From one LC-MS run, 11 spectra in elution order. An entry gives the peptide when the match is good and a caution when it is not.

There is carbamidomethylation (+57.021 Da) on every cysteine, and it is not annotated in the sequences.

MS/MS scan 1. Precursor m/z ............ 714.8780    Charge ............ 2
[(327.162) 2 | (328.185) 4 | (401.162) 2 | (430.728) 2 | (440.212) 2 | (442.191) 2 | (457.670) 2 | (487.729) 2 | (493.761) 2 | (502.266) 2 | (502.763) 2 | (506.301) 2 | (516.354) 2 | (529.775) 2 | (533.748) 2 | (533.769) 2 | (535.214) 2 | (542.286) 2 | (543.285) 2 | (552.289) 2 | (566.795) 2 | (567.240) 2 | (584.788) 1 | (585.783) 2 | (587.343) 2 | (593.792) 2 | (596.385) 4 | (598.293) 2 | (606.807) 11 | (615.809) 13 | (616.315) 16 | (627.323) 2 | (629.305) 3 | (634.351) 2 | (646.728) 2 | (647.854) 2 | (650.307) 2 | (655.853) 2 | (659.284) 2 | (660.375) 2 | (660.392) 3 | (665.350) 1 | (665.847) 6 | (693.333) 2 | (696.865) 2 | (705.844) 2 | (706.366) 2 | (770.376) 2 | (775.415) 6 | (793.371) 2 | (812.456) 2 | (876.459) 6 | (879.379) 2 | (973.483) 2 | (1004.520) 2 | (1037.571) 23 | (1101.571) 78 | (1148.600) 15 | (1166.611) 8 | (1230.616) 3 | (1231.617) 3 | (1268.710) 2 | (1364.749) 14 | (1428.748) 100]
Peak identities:
660.39 → y5
775.42 → y6 +D
876.46 → y7 +T
1004.52 → y8 +Q
502.76 → y8^2
1101.57 → y9 +P
1230.62 → y10 +E
615.81 → y10^2
665.35 → y11^2 +V
328.19 → b3 +VVE
596.39 → y5-64
812.46 → y7-64
493.76 → y8-18^2
1037.57 → y9-64
542.29 → y9-18^2
1166.61 → y10-64
606.81 → y10-18^2
706.37 → parent-17^2
1428.75 → parent
442.19 → int PQTD
616.32 → y10^2 isotope
1231.62 → y10 isotope
First choice: VVEPQTDM[Oxidation]RPIK
Chance of being right: 99%
Calculated mass: 1427.7443 Da
Precursor error: -2.0 ppm
Observed mass: 1427.741 Da

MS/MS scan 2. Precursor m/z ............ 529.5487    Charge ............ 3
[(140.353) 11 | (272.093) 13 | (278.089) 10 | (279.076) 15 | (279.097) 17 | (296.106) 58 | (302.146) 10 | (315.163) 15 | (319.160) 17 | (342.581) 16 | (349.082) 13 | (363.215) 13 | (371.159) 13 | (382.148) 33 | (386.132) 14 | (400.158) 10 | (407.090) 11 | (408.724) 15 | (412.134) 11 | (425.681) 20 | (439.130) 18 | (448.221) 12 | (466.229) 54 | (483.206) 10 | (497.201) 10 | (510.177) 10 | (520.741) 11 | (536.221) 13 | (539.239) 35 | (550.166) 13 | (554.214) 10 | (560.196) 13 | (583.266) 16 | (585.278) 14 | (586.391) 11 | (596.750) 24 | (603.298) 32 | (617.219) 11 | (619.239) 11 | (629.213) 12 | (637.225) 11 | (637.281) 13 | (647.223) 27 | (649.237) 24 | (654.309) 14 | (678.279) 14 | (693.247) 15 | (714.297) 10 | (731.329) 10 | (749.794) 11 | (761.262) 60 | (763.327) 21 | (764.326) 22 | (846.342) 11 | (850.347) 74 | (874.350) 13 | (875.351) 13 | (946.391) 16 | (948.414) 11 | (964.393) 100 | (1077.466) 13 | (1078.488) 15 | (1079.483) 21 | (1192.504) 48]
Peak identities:
319.16 → y3 +DGK
466.23 → y4 +F
603.30 → y5 +H
302.15 → y5^2
763.33 → y6 +C
850.35 → y7 +S
425.68 → y7^2
964.39 → y8 +N
1077.47 → y9 +I
539.24 → y9^2
1192.50 → y10 +D
596.75 → y10^2
678.28 → y11^2 +Y
448.22 → y4-18
585.28 → y5-18
946.39 → y8-18
749.79 → y12-17^2
279.10 → int YD
315.16 → int INS
400.16 → int HFD
439.13 → int CYD
First choice: ACYDINSCHFDGK
Chance of being right: 99%
Calculated mass: 1585.6290 Da
Precursor error: -3.0 ppm
Observed mass: 1585.624 Da

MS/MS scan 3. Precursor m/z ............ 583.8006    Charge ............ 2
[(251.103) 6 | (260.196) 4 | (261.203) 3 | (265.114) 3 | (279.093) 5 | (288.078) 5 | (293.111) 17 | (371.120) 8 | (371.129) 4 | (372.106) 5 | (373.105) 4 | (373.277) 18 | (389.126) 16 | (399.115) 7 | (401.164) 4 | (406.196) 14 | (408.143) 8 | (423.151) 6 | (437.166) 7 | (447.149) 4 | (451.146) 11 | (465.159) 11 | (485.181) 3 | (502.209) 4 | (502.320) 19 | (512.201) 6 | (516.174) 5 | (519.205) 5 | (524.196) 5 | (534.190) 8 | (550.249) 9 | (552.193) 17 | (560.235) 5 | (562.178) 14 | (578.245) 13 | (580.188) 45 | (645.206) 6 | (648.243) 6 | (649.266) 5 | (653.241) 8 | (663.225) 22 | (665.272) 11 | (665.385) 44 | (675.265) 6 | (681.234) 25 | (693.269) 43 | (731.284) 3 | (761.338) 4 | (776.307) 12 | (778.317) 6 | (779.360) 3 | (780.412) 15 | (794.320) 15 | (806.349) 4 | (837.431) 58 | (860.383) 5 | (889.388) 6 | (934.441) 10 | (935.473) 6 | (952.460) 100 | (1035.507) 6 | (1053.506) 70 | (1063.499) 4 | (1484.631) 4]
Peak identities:
260.20 → y2 +LK
373.28 → y3 +L
502.32 → y4 +E
665.39 → y5 +Y
780.41 → y6 +D
837.43 → y7 +G
952.46 → y8 +D
1053.51 → y9 +T
502.21 → b5
665.27 → b6 +Y
794.32 → b7 +E
934.44 → y8-18
1035.51 → y9-18
776.31 → b7-18
889.39 → b8-18
293.11 → int YE
389.13 → int TDGD
406.20 → int YEL
451.15 → int DGDY
465.16 → int GDYE
First choice: LTDGDYELLK
Chance of being right: 99%
Calculated mass: 1165.5867 Da
Precursor error: -0.0 ppm
Observed mass: 1165.587 Da

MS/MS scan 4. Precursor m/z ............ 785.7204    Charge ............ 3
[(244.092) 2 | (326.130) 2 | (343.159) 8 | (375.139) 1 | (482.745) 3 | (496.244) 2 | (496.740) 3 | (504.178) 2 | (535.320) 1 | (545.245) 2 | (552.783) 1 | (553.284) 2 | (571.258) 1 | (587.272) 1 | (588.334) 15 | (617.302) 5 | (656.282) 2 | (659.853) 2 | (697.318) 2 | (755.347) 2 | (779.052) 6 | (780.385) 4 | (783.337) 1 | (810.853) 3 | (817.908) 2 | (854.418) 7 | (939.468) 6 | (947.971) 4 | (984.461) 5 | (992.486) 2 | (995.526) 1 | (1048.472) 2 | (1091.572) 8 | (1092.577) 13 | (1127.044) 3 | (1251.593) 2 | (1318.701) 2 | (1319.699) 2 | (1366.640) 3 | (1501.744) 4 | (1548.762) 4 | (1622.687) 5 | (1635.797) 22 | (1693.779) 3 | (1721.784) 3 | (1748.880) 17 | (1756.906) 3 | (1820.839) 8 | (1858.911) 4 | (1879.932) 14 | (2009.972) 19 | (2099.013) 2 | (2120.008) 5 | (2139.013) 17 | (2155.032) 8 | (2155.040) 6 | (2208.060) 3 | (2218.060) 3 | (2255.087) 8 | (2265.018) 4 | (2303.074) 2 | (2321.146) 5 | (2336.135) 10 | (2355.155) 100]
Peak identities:
535.32 → y4
1251.59 → y11
1501.74 → y13 +HL
1756.91 → y16 +GVV
2155.04 → y19 +TCH
656.28 → b6
755.35 → b7 +V
854.42 → b8 +V
496.24 → b9^2 +H
552.78 → b10^2 +L
617.30 → b11^2 +E
697.32 → b12^2 +C
783.34 → b14^2 +GD
1622.69 → b15 +G
1721.78 → b16 +V
1820.84 → b17 +V
984.46 → b18^2 +F
1693.78 → a16
2355.16 → parent
First choice: VTTCHGVVHLECGDGVVFLQK
Chance of being right: 90%
Calculated mass: 2354.1511 Da
Precursor error: -5.0 ppm
Observed mass: 2354.139 Da

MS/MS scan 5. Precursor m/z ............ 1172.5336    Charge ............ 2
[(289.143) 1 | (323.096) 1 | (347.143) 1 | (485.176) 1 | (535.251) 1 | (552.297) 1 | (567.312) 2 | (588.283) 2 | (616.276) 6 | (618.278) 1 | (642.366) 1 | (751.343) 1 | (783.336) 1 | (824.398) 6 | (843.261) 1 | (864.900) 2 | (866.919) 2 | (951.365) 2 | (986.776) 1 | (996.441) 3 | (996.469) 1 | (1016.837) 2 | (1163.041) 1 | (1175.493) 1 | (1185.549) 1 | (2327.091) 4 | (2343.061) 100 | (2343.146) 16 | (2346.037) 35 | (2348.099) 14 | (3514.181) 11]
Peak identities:
567.31 → y5
824.40 → y7 +PC
996.44 → y9 +GD
864.90 → y16^2
616.28 → b5
1185.55 → b11
588.28 → a5
First choice: IQCDVPASNSLYGDPCVGTYK
Chance of being right: 90%
Calculated mass: 2343.0511 Da
Precursor error: +0.6 ppm
Observed mass: 2343.053 Da

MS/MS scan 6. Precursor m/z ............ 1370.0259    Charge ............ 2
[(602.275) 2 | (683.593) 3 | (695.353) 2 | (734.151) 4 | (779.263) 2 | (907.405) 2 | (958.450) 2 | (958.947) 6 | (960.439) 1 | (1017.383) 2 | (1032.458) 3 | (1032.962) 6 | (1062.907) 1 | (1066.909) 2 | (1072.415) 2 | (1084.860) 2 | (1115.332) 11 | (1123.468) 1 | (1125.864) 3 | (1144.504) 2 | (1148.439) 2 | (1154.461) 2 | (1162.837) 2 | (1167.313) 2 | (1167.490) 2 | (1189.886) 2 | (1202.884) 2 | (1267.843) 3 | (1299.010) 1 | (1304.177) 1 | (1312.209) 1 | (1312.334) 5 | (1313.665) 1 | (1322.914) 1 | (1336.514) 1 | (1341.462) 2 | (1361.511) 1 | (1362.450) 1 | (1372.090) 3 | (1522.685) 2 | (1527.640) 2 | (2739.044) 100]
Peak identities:
907.41 → y8
1527.64 → y13
779.26 → b7
1341.46 → b11
1361.51 → parent-17^2
2739.04 → parent
First choice: GLCM[Oxidation]DGECICEENFTGEDCTLGR
Chance of being right: 60%
Observed mass: 2738.037 Da

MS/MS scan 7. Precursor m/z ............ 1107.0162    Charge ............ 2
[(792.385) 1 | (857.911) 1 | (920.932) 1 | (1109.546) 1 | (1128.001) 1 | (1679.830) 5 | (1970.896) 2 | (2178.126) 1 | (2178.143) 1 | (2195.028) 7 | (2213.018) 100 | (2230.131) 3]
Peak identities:
1679.83 → y14
1970.90 → y16 +MC
2213.02 → parent
First choice: EIMCPGQLQLDHGEFWPR
Chance of being right: 60%
Observed mass: 2212.018 Da

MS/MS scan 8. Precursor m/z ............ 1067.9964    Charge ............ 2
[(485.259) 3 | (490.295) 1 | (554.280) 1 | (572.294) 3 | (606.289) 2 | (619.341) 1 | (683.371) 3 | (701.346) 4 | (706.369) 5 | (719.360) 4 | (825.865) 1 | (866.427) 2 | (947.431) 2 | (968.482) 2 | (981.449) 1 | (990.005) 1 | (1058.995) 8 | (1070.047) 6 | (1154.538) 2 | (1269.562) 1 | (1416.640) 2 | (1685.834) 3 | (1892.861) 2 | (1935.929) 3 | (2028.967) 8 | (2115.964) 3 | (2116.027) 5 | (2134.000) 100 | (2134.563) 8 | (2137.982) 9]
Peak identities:
490.30 → y4
619.34 → y5 +E
706.37 → y6 +S
968.48 → y8 +DF
1154.54 → y10 +GE
1269.56 → y11 +D
1416.64 → y12 +F
825.87 → y14^2 +SF
1892.86 → y16 +IE
485.26 → b4
572.29 → b5 +S
719.36 → b6 +F
866.43 → b7 +F
981.45 → b8 +D
554.28 → b5-18
701.35 → b6-18
1059.00 → parent-18^2
First choice: IEIESFFDGEDFSETLTR
Chance of being right: 99%
Calculated mass: 2133.9742 Da
Precursor error: +1.9 ppm
Observed mass: 2133.978 Da

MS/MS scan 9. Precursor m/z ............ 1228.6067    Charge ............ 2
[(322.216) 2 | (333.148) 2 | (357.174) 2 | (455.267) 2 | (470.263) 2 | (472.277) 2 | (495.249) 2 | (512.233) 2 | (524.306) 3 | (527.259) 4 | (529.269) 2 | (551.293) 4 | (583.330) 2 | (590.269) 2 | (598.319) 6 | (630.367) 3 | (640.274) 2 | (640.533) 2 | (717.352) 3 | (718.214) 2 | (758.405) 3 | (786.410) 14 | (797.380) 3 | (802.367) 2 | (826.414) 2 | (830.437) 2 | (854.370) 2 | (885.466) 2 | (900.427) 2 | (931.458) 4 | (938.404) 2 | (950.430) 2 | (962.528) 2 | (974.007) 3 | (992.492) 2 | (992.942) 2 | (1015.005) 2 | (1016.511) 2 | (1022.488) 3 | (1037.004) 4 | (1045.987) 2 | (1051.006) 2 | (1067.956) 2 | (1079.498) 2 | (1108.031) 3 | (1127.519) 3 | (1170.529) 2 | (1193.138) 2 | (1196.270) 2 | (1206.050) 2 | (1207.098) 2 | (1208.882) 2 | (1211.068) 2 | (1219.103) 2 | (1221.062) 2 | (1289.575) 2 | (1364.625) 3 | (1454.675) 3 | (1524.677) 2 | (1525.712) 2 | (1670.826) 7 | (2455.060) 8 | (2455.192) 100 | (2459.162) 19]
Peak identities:
854.37 → y8
1454.68 → y14
1525.71 → y15 +A
357.17 → b3 +DQI
470.26 → b4 +L
598.32 → b6 +GA
931.46 → b8 +FW
950.43 → y9-17
First choice: DQILGAFWAGETLSLNTASSSCK
Chance of being right: 90%
Calculated mass: 2455.1689 Da
Precursor error: +12.2 ppm
Observed mass: 2455.199 Da

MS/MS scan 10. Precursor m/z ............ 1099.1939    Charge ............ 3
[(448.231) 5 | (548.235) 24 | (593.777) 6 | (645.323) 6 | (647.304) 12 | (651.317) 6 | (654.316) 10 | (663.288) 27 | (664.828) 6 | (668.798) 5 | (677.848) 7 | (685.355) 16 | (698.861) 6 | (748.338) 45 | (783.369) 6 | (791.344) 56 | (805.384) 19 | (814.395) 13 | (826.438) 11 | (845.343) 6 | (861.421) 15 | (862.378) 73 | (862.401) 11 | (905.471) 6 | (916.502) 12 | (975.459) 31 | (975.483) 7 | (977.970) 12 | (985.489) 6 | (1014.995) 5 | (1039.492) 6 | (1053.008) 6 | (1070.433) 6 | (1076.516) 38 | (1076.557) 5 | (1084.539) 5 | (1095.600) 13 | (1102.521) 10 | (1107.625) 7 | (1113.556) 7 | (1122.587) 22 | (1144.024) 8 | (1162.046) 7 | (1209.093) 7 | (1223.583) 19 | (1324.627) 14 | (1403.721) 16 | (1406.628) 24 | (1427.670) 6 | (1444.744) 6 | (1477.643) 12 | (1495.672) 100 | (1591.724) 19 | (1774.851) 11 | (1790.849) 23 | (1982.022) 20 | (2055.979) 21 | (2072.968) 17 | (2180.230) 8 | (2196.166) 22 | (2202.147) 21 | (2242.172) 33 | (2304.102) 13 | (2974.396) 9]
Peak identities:
663.29 → y5
791.34 → y6 +Q
862.38 → y7 +A
975.46 → y8 +L
1076.52 → y9 +T
1223.58 → y10 +F
1324.63 → y11 +T
685.36 → b7
814.40 → b8 +E
1495.67 → b14
2072.97 → b19
845.34 → y7-17
654.32 → y11-17^2
1406.63 → b13-18
1477.64 → b14-18
1591.72 → b15-17
1790.85 → b17-18
2055.98 → b19-17
2304.10 → b21-17
First choice: AAVSDQLENTYTMALLSYTFTLAQNQDMR
Chance of being right: 90%
Calculated mass: 3294.5537 Da
Precursor error: +1.9 ppm
Observed mass: 3294.560 Da

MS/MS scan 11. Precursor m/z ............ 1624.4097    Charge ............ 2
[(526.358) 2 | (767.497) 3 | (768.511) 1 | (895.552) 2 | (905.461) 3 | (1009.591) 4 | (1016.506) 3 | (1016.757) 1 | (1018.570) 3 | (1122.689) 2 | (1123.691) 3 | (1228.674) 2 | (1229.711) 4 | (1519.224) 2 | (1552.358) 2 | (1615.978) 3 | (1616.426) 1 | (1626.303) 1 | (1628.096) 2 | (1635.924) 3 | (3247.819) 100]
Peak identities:
905.46 → y9
1018.57 → y10 +I
1228.67 → y12 +PL
526.36 → b5
767.50 → b8 +GLA
895.55 → b9 +Q
1009.59 → b10 +N
1122.69 → b11 +L
1635.92 → b16
3247.82 → parent
First choice: SLILVGLAQNLPDSTLGDLVPLIAEALAM[Oxidation]GVK
Chance of being right: 90%
Calculated mass: 3246.8149 Da
Precursor error: -3.1 ppm
Observed mass: 3246.805 Da

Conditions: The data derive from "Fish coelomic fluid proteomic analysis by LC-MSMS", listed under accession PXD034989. Peptides were produced with trypsin as the protease. Tandem mass spectra were obtained on timsTOF Pro.